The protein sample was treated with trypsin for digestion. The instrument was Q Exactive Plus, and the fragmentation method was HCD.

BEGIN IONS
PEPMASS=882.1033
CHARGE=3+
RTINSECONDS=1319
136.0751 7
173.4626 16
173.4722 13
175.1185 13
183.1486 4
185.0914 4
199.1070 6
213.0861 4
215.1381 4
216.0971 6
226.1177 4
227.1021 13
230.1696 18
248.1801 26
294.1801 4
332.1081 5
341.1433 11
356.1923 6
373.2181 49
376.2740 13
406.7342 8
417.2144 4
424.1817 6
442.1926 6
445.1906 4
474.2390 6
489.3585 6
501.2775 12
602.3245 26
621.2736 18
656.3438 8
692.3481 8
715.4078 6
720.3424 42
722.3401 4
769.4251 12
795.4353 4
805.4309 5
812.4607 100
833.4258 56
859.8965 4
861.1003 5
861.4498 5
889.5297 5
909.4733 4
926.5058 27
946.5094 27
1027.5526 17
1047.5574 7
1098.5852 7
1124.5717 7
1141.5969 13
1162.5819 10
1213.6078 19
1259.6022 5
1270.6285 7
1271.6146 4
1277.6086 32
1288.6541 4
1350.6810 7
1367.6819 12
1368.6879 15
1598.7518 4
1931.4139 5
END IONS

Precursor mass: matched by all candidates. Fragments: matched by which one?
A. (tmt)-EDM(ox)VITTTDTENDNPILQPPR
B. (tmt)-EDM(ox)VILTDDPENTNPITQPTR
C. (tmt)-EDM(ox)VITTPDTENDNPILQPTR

Answer: B
b and y ion matches: 5 for A, 20 for B and 7 for C.

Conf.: very high, 99%
Identified fragments: y7 at 812.4607; b5 at 833.4258; y3 at 373.2181; b4 at 720.3424; b9 at 1277.6086; y8 at 926.5058; b6 at 946.5094; y5 at 602.3245; b9-CH4SO at 1213.6078; whole tag at 230.1696; b3 at 621.2736; y9 at 1027.5526; y12 isotope at 1368.6879; y1 at 175.1185; y10 at 1141.5969; int. PE at 227.1021; b5-CH4SO at 769.4251; y4 at 501.2775; y12 at 1367.6819; int. PEN at 341.1433; b8 at 1162.5819; y7(2+) at 406.7342; a4 at 692.3481; b4-CH4SO at 656.3438; y11 at 1270.6285; b7 at 1047.5574; y10-NH3 at 1124.5717; b8-CH4SO at 1098.5852; b2 at 474.2390; y3-NH3 at 356.1923; int. PENT at 442.1926; int. NT at 216.0971; y6 at 715.4078; int. PT at 199.1070; int. TDD at 332.1081; a5 at 805.4309; b9-H2O at 1259.6022; int. DP-CO at 185.0914; int. LT at 215.1381; int. DP at 213.0861; int. QP at 226.1177; int. LTDD at 445.1906; y8-NH3 at 909.4733; y7-NH3 at 795.4353